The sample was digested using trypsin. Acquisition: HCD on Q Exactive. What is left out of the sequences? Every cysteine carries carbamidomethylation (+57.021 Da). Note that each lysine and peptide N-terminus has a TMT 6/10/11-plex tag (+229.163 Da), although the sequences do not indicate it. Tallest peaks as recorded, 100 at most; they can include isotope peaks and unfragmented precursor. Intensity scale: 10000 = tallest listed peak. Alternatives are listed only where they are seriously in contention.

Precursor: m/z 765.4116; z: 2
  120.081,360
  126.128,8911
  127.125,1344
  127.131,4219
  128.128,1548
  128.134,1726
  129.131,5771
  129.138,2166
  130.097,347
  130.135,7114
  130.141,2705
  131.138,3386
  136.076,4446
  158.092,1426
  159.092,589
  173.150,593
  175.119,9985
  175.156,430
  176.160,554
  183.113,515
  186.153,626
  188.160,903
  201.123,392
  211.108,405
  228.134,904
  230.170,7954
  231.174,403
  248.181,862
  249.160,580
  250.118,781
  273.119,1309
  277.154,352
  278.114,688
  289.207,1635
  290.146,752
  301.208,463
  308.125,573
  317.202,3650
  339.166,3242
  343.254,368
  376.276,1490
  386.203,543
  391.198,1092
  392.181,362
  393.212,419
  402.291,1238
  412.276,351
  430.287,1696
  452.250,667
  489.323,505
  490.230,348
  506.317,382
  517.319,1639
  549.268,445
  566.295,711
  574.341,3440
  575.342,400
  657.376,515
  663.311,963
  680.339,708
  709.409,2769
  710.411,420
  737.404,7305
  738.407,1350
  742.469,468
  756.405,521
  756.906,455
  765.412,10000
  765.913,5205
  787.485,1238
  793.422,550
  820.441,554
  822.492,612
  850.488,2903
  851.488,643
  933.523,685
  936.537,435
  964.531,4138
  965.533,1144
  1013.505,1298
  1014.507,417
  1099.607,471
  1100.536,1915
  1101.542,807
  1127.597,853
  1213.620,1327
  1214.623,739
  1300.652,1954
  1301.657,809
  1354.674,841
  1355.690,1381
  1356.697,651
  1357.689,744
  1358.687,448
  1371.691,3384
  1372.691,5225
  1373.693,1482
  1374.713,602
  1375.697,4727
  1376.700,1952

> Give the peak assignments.
y_1 +R 175.119; y_2 +D 290.146; y_4 +YL 566.295; y_5 +N 680.339; y_6 +I 793.422; y_8 +GY 1013.505; y_9 +S 1100.536; y_10 +L 1213.620; b_1 +S 317.202; b_2 +L 430.287; b_3 +S 517.319; b_4 +G 574.341; b_5 +Y 737.404; b_6 +I 850.488; b_7 +N 964.531; b_8 +Y 1127.597; y_1-NH3 158.092; y_2-NH3 273.119; y_3-NH3 386.203; y_4-NH3 549.268; y_5-NH3 663.311; b_2-H2O 412.276; a_1 289.207; a_2 402.291; a_3 489.323; a_5 709.409; a_6 822.492; a_7 936.537; precursor-H2O 2+ 756.405; precursor 2+ 765.412; internal LS-H2O 183.113; internal LS 201.123; internal IN 228.134; internal YI-CO 249.160; internal NY-CO 250.118; internal YI 277.154; internal NY 278.114; internal SGY 308.125; internal YIN 391.198; internal YLD 392.181; imm Y 136.076; cleaved tag 230.170; reporter 126.128; reporter 127.125; reporter 127.131; reporter 128.128; reporter 128.134; reporter 129.131; reporter 129.138; reporter 130.135; reporter 130.141; reporter 131.138; cleaved tag 13C 231.174; b_4 13C 575.342; a_5 13C 710.411; b_5 13C 738.407; precursor-H2O 2+ 13C 756.906; precursor 2+ 13C 765.913; b_6 13C 851.488; b_7 13C 965.533; y_8 13C 1014.507; y_9 13C 1101.542; y_10 13C 1214.623

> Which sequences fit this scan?
1. SLSGYINYLDR (0.99)

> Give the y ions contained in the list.
y1, y2, y4, y5, y6, y8, y9 and y10.

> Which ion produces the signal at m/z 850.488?
At m/z 850.488: b_6, corresponding to the first 6 residues (SLSGYI), charge 1+.

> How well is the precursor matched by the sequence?
Against the calculated m/z of 765.4117, the error is -0.1 ppm.

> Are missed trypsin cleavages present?
Zero missed sites.